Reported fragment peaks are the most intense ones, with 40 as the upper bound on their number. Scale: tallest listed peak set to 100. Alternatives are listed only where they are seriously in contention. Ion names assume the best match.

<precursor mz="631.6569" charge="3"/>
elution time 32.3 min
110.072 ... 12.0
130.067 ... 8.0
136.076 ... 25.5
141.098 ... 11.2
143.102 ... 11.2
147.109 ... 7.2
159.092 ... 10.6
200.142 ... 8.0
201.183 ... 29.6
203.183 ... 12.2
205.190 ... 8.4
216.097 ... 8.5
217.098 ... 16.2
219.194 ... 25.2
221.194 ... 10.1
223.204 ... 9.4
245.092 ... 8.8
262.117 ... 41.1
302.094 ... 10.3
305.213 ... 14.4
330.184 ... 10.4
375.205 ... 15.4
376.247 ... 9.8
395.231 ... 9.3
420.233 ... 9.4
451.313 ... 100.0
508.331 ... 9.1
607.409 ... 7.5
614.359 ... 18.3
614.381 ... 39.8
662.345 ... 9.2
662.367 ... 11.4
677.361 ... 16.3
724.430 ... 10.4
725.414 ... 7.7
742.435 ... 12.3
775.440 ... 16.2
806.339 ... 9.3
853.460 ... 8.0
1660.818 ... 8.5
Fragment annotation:
- 451.313: y1
- 262.117: b2
- 614.381: y2
- 136.076: Y immonium
- 677.361: y9-H2O^2+
- 375.205: b3
- 305.213: whole tag
- 742.435: y3
- 724.430: y3-H2O
- 302.094: int DGE
- 806.339: b7-NH3
- 245.092: b2-NH3
- 216.097: int SQ
- 853.460: y4-NH3
- 725.414: y3-NH3
Best candidate: FNLFDGEISQQYK(itraq8) - very likely
Modified residues: an iTRAQ 8-plex tag on K13
Precursor mass error: -7.1 ppm
Explained intensity: 52%
Backbone bonds with an ion: 5 of 12
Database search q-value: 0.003
Order taken from the database: F1-N2, F4-Q10

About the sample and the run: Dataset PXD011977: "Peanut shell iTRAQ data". This sample is of Arachis hypogaea origin. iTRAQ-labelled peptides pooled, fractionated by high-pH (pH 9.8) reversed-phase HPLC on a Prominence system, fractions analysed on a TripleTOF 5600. Sample details: run type: fraction series; material: shell; extract: high-pH reversed-phase peptide fraction; itraq channels: mixed treatment conditions. The proteins were cleaved with trypsin. Analysis was carried out on TripleTOF 5600.